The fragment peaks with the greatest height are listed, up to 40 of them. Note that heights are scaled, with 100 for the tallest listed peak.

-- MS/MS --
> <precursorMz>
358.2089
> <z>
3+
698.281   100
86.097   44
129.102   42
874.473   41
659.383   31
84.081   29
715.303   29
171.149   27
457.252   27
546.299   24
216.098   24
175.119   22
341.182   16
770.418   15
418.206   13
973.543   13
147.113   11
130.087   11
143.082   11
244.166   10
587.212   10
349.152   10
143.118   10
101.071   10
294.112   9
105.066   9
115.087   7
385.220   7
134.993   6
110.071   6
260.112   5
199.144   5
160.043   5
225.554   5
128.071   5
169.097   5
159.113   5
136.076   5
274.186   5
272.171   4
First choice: VVSQIKNER (firm, 99%)
Calculated mass: 1071.6037 Da; Protein: Myosin-5 (MYO5, Q04439); Protein's organism: Saccharomyces cerevisiae; Observed mass: 1071.605 Da
Peak annotations: {"immonium L/I": 86.097, "y(7)": 874.473, "y(5)": 659.383, "immonium K-NH3": 84.081, "a(2)": 171.149, "y(4)": 546.299, "y(1)": 175.119, "y(6)-NH3": 770.418, "y(3)": 418.206, "y(8)": 973.543, "immonium Q": 101.071, "y(6)-H2O²⁺": 385.220, "b(2)": 199.144}

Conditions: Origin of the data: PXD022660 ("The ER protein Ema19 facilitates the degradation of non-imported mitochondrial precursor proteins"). Species listed for the study: Chlamydomonas reinhardtii and Saccharomyces cerevisiae. Sample details: material: cell lysate; medium: full medium with 2% glucose; extract: GFP-Trap co-immunoprecipitation, on-bead tryptic digest. Digestion of the proteins employed trypsin. What were the spectra measured on? Q Exactive HF. Charge deconvolution was applied to those fragments whose charge was readable.